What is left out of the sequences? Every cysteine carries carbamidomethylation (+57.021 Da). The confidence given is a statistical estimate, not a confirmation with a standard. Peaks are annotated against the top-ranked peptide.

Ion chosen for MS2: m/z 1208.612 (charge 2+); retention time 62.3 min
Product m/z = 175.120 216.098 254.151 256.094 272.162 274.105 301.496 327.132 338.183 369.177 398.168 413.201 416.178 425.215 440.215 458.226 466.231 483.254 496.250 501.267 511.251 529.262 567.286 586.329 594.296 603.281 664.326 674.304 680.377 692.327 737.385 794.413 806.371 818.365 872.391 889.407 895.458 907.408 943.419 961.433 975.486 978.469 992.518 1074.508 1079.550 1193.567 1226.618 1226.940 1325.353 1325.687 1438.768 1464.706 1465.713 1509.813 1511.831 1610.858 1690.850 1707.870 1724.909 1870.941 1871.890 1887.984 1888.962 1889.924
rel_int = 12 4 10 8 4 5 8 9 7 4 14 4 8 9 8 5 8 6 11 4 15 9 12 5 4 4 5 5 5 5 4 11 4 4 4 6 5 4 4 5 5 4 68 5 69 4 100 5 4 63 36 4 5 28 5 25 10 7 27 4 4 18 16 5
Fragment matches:
y1	175.120
internal-NT	216.098
internal-GTL-18	254.151
internal-DGT-18	256.094
internal-GTL	272.162
internal-DGT	274.105
y2	338.183
b5-18	398.168
b5	416.178
y3	425.215
y4	496.250
a6	501.267
b6-18	511.251
b6	529.262
y5	567.286
y6	680.377
b7	692.327
y7	737.385
y8	794.413
b8	806.371
b9-18	889.407
y9	895.458
b9	907.408
b10-17	961.433
y10-17	975.486
b10	978.469
y10	992.518
b11-17	1074.508
y11	1079.550
y12	1226.618
y13	1325.687
y14	1438.768
y15	1509.813
y16	1610.858
y17-17	1707.870
y17	1724.909
y18-17	1870.941
y18	1887.984
Best match: AADGTLYNTALVFSPTGGLAASYR
Confidence in the match: 99%
Modifications: none
Elemental formula: C108H166N28O35
Share of listed intensity explained: 81%
Order taken from the database: A1-T5

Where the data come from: Source species: Streptomyces peucetius subsp. caesius. Enzyme: trypsin. Run on Q Exactive HF, fragmented with HCD.